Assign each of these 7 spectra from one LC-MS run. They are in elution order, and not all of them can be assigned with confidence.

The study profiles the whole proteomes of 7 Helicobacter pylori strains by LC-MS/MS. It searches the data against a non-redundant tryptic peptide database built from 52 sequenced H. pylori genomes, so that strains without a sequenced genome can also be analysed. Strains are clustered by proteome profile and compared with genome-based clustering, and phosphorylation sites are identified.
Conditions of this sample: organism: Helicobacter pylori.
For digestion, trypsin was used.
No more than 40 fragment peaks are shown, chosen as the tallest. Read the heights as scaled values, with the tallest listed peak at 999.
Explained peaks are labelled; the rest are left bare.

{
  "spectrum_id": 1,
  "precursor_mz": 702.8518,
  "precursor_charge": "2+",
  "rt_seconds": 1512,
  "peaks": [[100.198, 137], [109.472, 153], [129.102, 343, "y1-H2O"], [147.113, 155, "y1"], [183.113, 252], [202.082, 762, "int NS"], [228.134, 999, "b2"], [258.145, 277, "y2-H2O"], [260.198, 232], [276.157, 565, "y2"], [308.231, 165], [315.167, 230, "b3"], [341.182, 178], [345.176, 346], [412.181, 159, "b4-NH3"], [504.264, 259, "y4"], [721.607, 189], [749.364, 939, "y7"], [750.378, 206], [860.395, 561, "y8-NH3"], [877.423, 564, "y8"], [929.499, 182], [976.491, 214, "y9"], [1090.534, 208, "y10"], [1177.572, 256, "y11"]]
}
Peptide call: INSNVQSGTIN[Deamidated]EK - 99%

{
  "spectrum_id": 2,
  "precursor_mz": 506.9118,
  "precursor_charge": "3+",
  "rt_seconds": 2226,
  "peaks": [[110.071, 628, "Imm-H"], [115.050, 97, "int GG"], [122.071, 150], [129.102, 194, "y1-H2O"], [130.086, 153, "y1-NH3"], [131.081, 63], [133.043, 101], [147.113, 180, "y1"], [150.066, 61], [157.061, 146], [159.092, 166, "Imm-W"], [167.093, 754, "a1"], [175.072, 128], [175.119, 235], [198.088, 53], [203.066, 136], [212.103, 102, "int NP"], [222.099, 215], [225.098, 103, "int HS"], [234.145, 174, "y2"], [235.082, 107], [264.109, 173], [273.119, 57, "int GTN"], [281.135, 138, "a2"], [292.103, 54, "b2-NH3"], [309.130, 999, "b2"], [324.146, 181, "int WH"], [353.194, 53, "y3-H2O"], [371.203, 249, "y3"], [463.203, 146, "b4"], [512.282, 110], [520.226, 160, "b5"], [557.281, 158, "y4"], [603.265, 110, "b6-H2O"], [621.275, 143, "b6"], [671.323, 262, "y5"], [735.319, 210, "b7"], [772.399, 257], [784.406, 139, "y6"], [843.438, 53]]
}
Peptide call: [Carbamidomethyl]-HNPGGTNINWHSK - 50%; H[Carbamidomethyl]NPGGTNINWHSK - 20%

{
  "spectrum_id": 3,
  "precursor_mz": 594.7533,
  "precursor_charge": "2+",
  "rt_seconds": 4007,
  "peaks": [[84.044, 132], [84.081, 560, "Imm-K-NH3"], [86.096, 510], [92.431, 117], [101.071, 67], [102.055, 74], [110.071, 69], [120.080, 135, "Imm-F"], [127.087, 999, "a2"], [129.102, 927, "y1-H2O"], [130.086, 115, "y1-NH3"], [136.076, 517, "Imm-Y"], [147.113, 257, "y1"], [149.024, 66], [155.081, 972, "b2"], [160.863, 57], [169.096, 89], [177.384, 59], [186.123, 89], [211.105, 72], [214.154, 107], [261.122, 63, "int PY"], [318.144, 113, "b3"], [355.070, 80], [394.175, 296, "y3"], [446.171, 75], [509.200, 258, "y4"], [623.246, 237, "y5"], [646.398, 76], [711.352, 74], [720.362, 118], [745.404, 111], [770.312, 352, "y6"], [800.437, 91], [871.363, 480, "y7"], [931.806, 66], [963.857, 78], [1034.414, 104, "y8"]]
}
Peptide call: GPYTFNN[Deamidated]C[Carbamidomethyl]SK - 98%

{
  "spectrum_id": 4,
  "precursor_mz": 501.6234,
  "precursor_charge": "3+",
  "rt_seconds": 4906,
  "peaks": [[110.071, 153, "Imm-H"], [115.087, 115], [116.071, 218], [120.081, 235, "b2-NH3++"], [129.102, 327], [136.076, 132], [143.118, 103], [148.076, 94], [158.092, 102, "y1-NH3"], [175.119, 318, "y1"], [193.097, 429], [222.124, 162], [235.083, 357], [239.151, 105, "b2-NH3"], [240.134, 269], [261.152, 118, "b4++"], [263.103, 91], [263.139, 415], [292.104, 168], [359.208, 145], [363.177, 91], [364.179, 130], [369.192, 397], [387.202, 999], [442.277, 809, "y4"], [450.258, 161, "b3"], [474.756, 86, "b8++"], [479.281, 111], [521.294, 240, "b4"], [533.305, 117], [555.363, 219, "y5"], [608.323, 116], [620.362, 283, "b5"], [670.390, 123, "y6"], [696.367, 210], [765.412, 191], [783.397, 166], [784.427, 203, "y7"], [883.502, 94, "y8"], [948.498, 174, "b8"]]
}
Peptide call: VRH[Carbamidomethyl]AVVNDLPLGR - 70%

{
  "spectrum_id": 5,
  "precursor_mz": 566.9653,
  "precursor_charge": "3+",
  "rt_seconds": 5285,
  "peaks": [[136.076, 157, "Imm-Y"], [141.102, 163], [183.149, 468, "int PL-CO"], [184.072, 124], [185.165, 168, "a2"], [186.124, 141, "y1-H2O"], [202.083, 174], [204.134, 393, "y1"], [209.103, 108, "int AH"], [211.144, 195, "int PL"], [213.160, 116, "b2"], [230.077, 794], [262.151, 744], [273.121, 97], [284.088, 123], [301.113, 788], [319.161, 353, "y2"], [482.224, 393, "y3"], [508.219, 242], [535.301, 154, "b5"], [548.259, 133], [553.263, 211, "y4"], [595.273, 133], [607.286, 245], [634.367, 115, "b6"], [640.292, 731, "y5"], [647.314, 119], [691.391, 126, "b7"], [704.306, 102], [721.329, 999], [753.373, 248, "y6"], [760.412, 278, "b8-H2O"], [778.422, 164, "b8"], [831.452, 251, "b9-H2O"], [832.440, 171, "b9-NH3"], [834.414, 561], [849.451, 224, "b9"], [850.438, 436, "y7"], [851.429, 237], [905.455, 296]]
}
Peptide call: IVAHNVGSAPLSAYDK[Carbamidomethyl] - 75%

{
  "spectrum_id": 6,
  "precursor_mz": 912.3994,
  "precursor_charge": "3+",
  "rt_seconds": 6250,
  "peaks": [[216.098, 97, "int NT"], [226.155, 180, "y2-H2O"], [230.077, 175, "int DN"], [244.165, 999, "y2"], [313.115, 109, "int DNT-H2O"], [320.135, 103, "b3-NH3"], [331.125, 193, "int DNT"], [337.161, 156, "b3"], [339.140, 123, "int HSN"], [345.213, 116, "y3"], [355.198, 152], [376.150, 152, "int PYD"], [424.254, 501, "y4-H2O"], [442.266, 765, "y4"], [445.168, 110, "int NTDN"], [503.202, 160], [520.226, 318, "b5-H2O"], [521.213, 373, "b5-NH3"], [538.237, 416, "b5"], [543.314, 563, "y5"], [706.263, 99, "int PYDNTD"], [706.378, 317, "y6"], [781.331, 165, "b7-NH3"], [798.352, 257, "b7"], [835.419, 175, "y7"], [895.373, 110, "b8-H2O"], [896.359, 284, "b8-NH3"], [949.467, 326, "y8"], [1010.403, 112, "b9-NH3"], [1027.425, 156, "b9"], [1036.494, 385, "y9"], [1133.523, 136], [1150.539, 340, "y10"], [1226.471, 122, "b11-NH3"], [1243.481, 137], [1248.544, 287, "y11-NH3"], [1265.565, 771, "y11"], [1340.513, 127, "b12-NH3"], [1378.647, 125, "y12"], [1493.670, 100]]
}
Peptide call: QAHSNPYDNTDNLDNSNEYTPTPK - 99%

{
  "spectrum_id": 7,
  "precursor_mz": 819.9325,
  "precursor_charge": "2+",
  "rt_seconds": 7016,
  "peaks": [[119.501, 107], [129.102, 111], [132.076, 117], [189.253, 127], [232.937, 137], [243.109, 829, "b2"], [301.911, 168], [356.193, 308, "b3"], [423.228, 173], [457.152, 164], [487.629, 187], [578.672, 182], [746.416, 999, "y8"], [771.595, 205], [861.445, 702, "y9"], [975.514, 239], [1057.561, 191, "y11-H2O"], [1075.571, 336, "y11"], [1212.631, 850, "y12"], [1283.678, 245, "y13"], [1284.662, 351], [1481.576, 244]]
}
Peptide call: NQLAHTLN[Deamidated]GSSLAVGR - 90%